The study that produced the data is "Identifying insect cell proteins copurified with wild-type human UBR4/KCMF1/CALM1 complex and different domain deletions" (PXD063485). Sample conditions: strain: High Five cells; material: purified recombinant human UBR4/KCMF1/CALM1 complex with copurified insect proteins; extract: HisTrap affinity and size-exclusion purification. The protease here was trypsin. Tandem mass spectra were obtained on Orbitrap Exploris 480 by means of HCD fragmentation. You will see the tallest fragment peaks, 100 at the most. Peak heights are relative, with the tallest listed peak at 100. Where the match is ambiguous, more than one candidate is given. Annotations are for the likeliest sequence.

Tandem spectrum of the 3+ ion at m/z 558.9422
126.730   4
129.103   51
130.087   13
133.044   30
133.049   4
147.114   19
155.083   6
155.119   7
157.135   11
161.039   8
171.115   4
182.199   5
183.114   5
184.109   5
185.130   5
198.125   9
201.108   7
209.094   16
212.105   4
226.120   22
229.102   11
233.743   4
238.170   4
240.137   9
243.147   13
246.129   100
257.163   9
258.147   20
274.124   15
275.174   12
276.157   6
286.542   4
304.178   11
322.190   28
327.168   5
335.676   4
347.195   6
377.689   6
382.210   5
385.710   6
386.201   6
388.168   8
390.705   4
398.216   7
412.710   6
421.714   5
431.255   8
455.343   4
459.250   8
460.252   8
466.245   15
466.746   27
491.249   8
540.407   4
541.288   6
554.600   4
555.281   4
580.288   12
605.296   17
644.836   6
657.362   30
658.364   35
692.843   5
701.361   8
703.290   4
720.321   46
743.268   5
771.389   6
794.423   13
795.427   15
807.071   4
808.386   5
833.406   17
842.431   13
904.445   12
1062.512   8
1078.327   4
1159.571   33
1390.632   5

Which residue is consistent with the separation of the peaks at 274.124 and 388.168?
The residue mass of asparagine (N) is 114.043, which matches the gap of 114.044.

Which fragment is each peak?
147.11 -> y1+, 275.17 -> y2+, 491.25 -> y4+, 246.13 -> y4++, 605.30 -> y5+, 720.32 -> y6+, 833.41 -> y7+, 904.45 -> y8+, 1062.51 -> y10+, 1159.57 -> y11+, 580.29 -> y11++, 701.36 -> y13++, 274.12 -> b2+, 388.17 -> b3+, 335.68 -> b6++, 771.39 -> b7+, 386.20 -> b7++, 842.43 -> b8+, 421.71 -> b8++, 129.10 -> y1-H2O+, 130.09 -> y1-NH3+, 257.16 -> y2-H2O+, 258.15 -> y2-NH3+, 703.29 -> y6-NH3+, 692.84 -> y13-NH3++, 377.69 -> b7-NH3++, 412.71 -> b8-H2O++, 133.04 -> a1+, 155.08 -> int. PG, 157.14 -> int. AL-CO, 185.13 -> int. AL, 243.15 -> int. NK, 327.17 -> int. PGTA, 555.28 -> int. PGTALD

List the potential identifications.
{"C(cam)INKPGTALDNSEQK": "99%"}

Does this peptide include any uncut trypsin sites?
Missed sites: 0.